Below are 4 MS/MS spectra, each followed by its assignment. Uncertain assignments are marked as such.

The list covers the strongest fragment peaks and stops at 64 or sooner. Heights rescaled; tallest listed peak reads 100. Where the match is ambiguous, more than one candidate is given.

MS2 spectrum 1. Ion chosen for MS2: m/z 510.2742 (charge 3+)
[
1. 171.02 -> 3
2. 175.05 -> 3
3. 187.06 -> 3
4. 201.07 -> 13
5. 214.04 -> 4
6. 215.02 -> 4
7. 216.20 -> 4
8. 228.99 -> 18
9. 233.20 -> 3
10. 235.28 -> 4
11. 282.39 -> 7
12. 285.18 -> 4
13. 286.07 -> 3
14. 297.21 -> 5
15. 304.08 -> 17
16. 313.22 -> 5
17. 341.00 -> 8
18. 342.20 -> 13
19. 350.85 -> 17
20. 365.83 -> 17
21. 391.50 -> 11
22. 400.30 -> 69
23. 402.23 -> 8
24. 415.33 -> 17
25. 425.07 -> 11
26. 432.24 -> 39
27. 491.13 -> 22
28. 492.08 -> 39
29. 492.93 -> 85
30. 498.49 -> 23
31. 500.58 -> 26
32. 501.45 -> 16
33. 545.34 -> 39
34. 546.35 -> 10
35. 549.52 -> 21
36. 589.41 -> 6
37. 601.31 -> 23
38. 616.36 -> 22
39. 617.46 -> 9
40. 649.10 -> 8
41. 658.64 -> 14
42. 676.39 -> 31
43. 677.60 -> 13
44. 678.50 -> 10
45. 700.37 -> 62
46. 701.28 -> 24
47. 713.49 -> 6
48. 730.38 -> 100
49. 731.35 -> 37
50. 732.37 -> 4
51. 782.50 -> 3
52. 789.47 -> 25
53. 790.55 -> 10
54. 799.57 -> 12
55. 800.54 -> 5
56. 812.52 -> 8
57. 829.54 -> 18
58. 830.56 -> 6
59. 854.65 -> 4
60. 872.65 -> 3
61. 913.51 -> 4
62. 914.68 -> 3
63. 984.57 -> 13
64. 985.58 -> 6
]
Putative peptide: [+57.0215]-ASSVAQVVNALQER - 65%
Precursor neutral mass: 1527.801 Da
Explained peaks:
[
1. 171.02 -> 3 (unknown)
2. 175.05 -> 3 (y(1))
3. 187.06 -> 3 (unknown)
4. 201.07 -> 13 (unknown)
5. 214.04 -> 4 (unknown)
6. 215.02 -> 4 (unknown)
7. 216.20 -> 4 (b(2))
8. 228.99 -> 18 (unknown)
9. 233.20 -> 3 (unknown)
10. 235.28 -> 4 (unknown)
11. 282.39 -> 7 (unknown)
12. 285.18 -> 4 (b(3)-H2O)
13. 286.07 -> 3 (unknown)
14. 297.21 -> 5 (unknown)
15. 304.08 -> 17 (y(2))
16. 313.22 -> 5 (unknown)
17. 341.00 -> 8 (unknown)
18. 342.20 -> 13 (unknown)
19. 350.85 -> 17 (b(7)(2+))
20. 365.83 -> 17 (y(6)(2+))
21. 391.50 -> 11 (unknown)
22. 400.30 -> 69 (b(8)(2+))
23. 402.23 -> 8 (b(4))
24. 415.33 -> 17 (y(7)(2+))
25. 425.07 -> 11 (unknown)
26. 432.24 -> 39 (y(3))
27. 491.13 -> 22 (unknown)
28. 492.08 -> 39 (unknown)
29. 492.93 -> 85 (b(10)(2+))
30. 498.49 -> 23 (unknown)
31. 500.58 -> 26 (unknown)
32. 501.45 -> 16 (unknown)
33. 545.34 -> 39 (y(4))
34. 546.35 -> 10 (y(4) isotope)
35. 549.52 -> 21 (b(11)(2+))
36. 589.41 -> 6 (unknown)
37. 601.31 -> 23 (b(6))
38. 616.36 -> 22 (y(5))
39. 617.46 -> 9 (y(5) isotope)
40. 649.10 -> 8 (unknown)
41. 658.64 -> 14 (unknown)
42. 676.39 -> 31 (unknown)
43. 677.60 -> 13 (unknown)
44. 678.50 -> 10 (unknown)
45. 700.37 -> 62 (b(7))
46. 701.28 -> 24 (b(7) isotope)
47. 713.49 -> 6 (unknown)
48. 730.38 -> 100 (y(6))
49. 731.35 -> 37 (y(6) isotope)
50. 732.37 -> 4 (unknown)
51. 782.50 -> 3 (unknown)
52. 789.47 -> 25 (unknown)
53. 790.55 -> 10 (unknown)
54. 799.57 -> 12 (b(8))
55. 800.54 -> 5 (b(8) isotope)
56. 812.52 -> 8 (unknown)
57. 829.54 -> 18 (y(7))
58. 830.56 -> 6 (y(7) isotope)
59. 854.65 -> 4 (unknown)
60. 872.65 -> 3 (unknown)
61. 913.51 -> 4 (b(9))
62. 914.68 -> 3 (unknown)
63. 984.57 -> 13 (b(10))
64. 985.58 -> 6 (b(10) isotope)
]

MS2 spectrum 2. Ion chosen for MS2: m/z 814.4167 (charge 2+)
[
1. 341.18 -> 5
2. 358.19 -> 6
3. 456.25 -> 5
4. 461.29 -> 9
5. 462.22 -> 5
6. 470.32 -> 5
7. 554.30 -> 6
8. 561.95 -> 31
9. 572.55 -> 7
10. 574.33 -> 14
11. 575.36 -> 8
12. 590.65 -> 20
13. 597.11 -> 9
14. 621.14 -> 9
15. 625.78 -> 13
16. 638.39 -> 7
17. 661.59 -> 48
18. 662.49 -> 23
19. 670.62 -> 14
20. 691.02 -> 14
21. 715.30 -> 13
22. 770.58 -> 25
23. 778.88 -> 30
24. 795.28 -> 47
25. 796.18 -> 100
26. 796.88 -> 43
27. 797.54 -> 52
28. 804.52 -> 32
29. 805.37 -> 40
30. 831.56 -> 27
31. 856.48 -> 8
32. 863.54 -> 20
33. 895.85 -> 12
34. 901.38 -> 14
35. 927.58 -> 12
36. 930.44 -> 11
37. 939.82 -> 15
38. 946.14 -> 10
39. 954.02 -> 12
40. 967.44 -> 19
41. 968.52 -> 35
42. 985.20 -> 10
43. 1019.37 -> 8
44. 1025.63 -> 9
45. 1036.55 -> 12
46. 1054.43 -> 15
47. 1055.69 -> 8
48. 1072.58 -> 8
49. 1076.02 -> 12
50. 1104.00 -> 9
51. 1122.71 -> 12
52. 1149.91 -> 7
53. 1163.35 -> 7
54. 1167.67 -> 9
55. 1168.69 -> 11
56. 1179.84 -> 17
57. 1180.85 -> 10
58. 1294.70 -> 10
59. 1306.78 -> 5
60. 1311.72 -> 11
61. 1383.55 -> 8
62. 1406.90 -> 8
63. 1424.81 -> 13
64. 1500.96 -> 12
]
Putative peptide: [+27.9949]-IFC[+57.0215]GPGHGISIGSLGK - 85%
Precursor neutral mass: 1626.819 Da
Explained peaks:
[
1. 341.18 -> 5 (unknown)
2. 358.19 -> 6 (unknown)
3. 456.25 -> 5 (unknown)
4. 461.29 -> 9 (y(5))
5. 462.22 -> 5 (unknown)
6. 470.32 -> 5 (unknown)
7. 554.30 -> 6 (unknown)
8. 561.95 -> 31 (y(12)(2+))
9. 572.55 -> 7 (unknown)
10. 574.33 -> 14 (y(6))
11. 575.36 -> 8 (unknown)
12. 590.65 -> 20 (y(13)(2+))
13. 597.11 -> 9 (unknown)
14. 621.14 -> 9 (unknown)
15. 625.78 -> 13 (unknown)
16. 638.39 -> 7 (unknown)
17. 661.59 -> 48 (y(7))
18. 662.49 -> 23 (y(7) isotope)
19. 670.62 -> 14 (y(14)(2+))
20. 691.02 -> 14 (unknown)
21. 715.30 -> 13 (unknown)
22. 770.58 -> 25 (unknown)
23. 778.88 -> 30 (unknown)
24. 795.28 -> 47 (unknown)
25. 796.18 -> 100 (unknown)
26. 796.88 -> 43 (unknown)
27. 797.54 -> 52 (b(7))
28. 804.52 -> 32 (unknown)
29. 805.37 -> 40 (prec-H2O(2+))
30. 831.56 -> 27 (y(9))
31. 856.48 -> 8 (unknown)
32. 863.54 -> 20 (unknown)
33. 895.85 -> 12 (unknown)
34. 901.38 -> 14 (unknown)
35. 927.58 -> 12 (unknown)
36. 930.44 -> 11 (unknown)
37. 939.82 -> 15 (unknown)
38. 946.14 -> 10 (unknown)
39. 954.02 -> 12 (unknown)
40. 967.44 -> 19 (b(9))
41. 968.52 -> 35 (y(10))
42. 985.20 -> 10 (unknown)
43. 1019.37 -> 8 (unknown)
44. 1025.63 -> 9 (y(11))
45. 1036.55 -> 12 (b(10)-H2O)
46. 1054.43 -> 15 (b(10))
47. 1055.69 -> 8 (unknown)
48. 1072.58 -> 8 (unknown)
49. 1076.02 -> 12 (unknown)
50. 1104.00 -> 9 (unknown)
51. 1122.71 -> 12 (y(12))
52. 1149.91 -> 7 (unknown)
53. 1163.35 -> 7 (unknown)
54. 1167.67 -> 9 (b(11))
55. 1168.69 -> 11 (unknown)
56. 1179.84 -> 17 (y(13))
57. 1180.85 -> 10 (y(13) isotope)
58. 1294.70 -> 10 (unknown)
59. 1306.78 -> 5 (unknown)
60. 1311.72 -> 11 (b(13))
61. 1383.55 -> 8 (unknown)
62. 1406.90 -> 8 (b(14)-H2O)
63. 1424.81 -> 13 (b(14))
64. 1500.96 -> 12 (unknown)
]

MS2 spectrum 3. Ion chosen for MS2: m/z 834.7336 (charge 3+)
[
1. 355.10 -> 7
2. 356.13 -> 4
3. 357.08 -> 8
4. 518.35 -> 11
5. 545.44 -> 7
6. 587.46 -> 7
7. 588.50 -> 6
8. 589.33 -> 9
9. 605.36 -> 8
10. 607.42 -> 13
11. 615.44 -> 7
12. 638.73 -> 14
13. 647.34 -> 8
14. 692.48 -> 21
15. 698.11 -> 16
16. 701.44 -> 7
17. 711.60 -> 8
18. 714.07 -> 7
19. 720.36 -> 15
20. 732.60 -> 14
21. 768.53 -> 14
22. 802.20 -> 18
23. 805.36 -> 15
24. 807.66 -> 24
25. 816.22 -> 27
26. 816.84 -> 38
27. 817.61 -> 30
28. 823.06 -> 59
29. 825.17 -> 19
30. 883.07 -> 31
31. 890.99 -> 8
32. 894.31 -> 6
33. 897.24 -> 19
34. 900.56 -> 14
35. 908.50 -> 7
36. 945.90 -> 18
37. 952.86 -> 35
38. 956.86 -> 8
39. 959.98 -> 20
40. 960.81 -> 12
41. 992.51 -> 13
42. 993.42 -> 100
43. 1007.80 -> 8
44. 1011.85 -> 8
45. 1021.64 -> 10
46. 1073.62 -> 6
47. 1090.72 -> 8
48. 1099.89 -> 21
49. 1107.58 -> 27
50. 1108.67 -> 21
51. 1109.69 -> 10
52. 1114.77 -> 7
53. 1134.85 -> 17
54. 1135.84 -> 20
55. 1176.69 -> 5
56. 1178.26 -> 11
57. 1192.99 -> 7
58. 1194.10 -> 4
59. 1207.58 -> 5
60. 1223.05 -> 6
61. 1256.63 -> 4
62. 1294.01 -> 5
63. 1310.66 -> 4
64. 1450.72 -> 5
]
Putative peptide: M[+15.9949]SGDLSSNVTVSVTS[+27.9949]STISSNVASK - 45% or M[+15.9949]SGDLSSNVTVSVTSS[+27.9949]TISSNVASK - 20% or M[+15.9949]SGDLSSNVTVSVTSST[+27.9949]ISSNVASK - 10%
The peaks do not settle the modification site.
Precursor neutral mass: 2501.179 Da
Explained peaks (top candidate):
[
1. 355.10 -> 7 (unknown)
2. 356.13 -> 4 (unknown)
3. 357.08 -> 8 (unknown)
4. 518.35 -> 11 (y(5))
5. 545.44 -> 7 (unknown)
6. 587.46 -> 7 (y(6)-H2O)
7. 588.50 -> 6 (unknown)
8. 589.33 -> 9 (unknown)
9. 605.36 -> 8 (unknown)
10. 607.42 -> 13 (b(6))
11. 615.44 -> 7 (unknown)
12. 638.73 -> 14 (unknown)
13. 647.34 -> 8 (b(13)(2+))
14. 692.48 -> 21 (y(7))
15. 698.11 -> 16 (b(14)(2+))
16. 701.44 -> 7 (unknown)
17. 711.60 -> 8 (unknown)
18. 714.07 -> 7 (unknown)
19. 720.36 -> 15 (unknown)
20. 732.60 -> 14 (unknown)
21. 768.53 -> 14 (unknown)
22. 802.20 -> 18 (unknown)
23. 805.36 -> 15 (y(8))
24. 807.66 -> 24 (unknown)
25. 816.22 -> 27 (unknown)
26. 816.84 -> 38 (unknown)
27. 817.61 -> 30 (unknown)
28. 823.06 -> 59 (unknown)
29. 825.17 -> 19 (unknown)
30. 883.07 -> 31 (unknown)
31. 890.99 -> 8 (unknown)
32. 894.31 -> 6 (unknown)
33. 897.24 -> 19 (b(18)-H2O(2+))
34. 900.56 -> 14 (unknown)
35. 908.50 -> 7 (unknown)
36. 945.90 -> 18 (unknown)
37. 952.86 -> 35 (unknown)
38. 956.86 -> 8 (unknown)
39. 959.98 -> 20 (unknown)
40. 960.81 -> 12 (unknown)
41. 992.51 -> 13 (unknown)
42. 993.42 -> 100 (y(10) or b(20)(2+))
43. 1007.80 -> 8 (unknown)
44. 1011.85 -> 8 (unknown)
45. 1021.64 -> 10 (unknown)
46. 1073.62 -> 6 (unknown)
47. 1090.72 -> 8 (unknown)
48. 1099.89 -> 21 (b(22)(2+))
49. 1107.58 -> 27 (b(11))
50. 1108.67 -> 21 (unknown)
51. 1109.69 -> 10 (unknown)
52. 1114.77 -> 7 (unknown)
53. 1134.85 -> 17 (y(23)(2+))
54. 1135.84 -> 20 (unknown)
55. 1176.69 -> 5 (b(12)-H2O)
56. 1178.26 -> 11 (y(24)(2+))
57. 1192.99 -> 7 (unknown)
58. 1194.10 -> 4 (unknown)
59. 1207.58 -> 5 (unknown)
60. 1223.05 -> 6 (unknown)
61. 1256.63 -> 4 (unknown)
62. 1294.01 -> 5 (unknown)
63. 1310.66 -> 4 (unknown)
64. 1450.72 -> 5 (unknown)
]

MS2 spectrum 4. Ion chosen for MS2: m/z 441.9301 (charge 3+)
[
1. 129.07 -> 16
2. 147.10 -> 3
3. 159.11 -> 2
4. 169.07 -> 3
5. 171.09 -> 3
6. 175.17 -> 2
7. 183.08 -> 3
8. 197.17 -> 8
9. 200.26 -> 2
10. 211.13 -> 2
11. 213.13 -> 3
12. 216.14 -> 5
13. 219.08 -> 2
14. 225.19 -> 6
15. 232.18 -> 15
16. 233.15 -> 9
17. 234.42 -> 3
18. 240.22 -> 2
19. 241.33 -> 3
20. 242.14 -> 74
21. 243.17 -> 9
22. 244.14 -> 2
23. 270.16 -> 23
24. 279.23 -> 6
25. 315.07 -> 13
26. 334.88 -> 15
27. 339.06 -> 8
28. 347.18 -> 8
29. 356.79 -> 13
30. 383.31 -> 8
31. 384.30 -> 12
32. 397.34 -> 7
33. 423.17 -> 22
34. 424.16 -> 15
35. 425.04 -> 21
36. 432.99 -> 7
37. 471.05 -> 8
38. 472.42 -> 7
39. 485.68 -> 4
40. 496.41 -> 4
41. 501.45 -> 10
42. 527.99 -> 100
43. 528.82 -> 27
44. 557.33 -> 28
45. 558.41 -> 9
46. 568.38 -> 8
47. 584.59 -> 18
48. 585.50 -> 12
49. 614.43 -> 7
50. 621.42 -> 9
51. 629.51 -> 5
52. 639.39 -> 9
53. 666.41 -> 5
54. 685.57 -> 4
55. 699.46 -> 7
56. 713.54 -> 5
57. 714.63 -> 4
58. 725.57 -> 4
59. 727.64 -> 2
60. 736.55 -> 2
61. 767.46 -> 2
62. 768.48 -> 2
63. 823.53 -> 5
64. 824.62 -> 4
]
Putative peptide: [+57.0215]-VINALAKPIDGR - 80%
Precursor neutral mass: 1322.768 Da
Explained peaks:
[
1. 129.07 -> 16 (a(1))
2. 147.10 -> 3 (unknown)
3. 159.11 -> 2 (unknown)
4. 169.07 -> 3 (unknown)
5. 171.09 -> 3 (unknown)
6. 175.17 -> 2 (y(1))
7. 183.08 -> 3 (unknown)
8. 197.17 -> 8 (unknown)
9. 200.26 -> 2 (unknown)
10. 211.13 -> 2 (unknown)
11. 213.13 -> 3 (unknown)
12. 216.14 -> 5 (unknown)
13. 219.08 -> 2 (unknown)
14. 225.19 -> 6 (unknown)
15. 232.18 -> 15 (y(2))
16. 233.15 -> 9 (unknown)
17. 234.42 -> 3 (unknown)
18. 240.22 -> 2 (unknown)
19. 241.33 -> 3 (unknown)
20. 242.14 -> 74 (a(2))
21. 243.17 -> 9 (unknown)
22. 244.14 -> 2 (unknown)
23. 270.16 -> 23 (b(2))
24. 279.23 -> 6 (y(5)(2+))
25. 315.07 -> 13 (unknown)
26. 334.88 -> 15 (unknown)
27. 339.06 -> 8 (unknown)
28. 347.18 -> 8 (y(3))
29. 356.79 -> 13 (unknown)
30. 383.31 -> 8 (unknown)
31. 384.30 -> 12 (b(3) or b(7)(2+))
32. 397.34 -> 7 (unknown)
33. 423.17 -> 22 (unknown)
34. 424.16 -> 15 (unknown)
35. 425.04 -> 21 (unknown)
36. 432.99 -> 7 (b(8)(2+))
37. 471.05 -> 8 (y(9)(2+))
38. 472.42 -> 7 (unknown)
39. 485.68 -> 4 (unknown)
40. 496.41 -> 4 (unknown)
41. 501.45 -> 10 (unknown)
42. 527.99 -> 100 (y(10)(2+))
43. 528.82 -> 27 (unknown)
44. 557.33 -> 28 (y(5))
45. 558.41 -> 9 (y(5) isotope)
46. 568.38 -> 8 (b(5))
47. 584.59 -> 18 (y(11)(2+))
48. 585.50 -> 12 (unknown)
49. 614.43 -> 7 (unknown)
50. 621.42 -> 9 (b(6)-H2O)
51. 629.51 -> 5 (unknown)
52. 639.39 -> 9 (b(6))
53. 666.41 -> 5 (unknown)
54. 685.57 -> 4 (y(6))
55. 699.46 -> 7 (unknown)
56. 713.54 -> 5 (unknown)
57. 714.63 -> 4 (unknown)
58. 725.57 -> 4 (unknown)
59. 727.64 -> 2 (unknown)
60. 736.55 -> 2 (unknown)
61. 767.46 -> 2 (b(7))
62. 768.48 -> 2 (unknown)
63. 823.53 -> 5 (unknown)
64. 824.62 -> 4 (unknown)
]

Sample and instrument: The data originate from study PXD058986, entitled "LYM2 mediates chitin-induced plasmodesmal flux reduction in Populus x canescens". The sample was prepared from Populus tremula x Populus alba. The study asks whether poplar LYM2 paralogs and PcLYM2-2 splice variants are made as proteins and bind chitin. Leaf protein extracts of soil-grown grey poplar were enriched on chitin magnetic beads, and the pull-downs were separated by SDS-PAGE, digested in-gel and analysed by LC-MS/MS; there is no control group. Digestion was done with trypsin. Instrument: LTQ Orbitrap Velos. Low-resolution MS/MS; allow 0.5 m/z on fragment masses.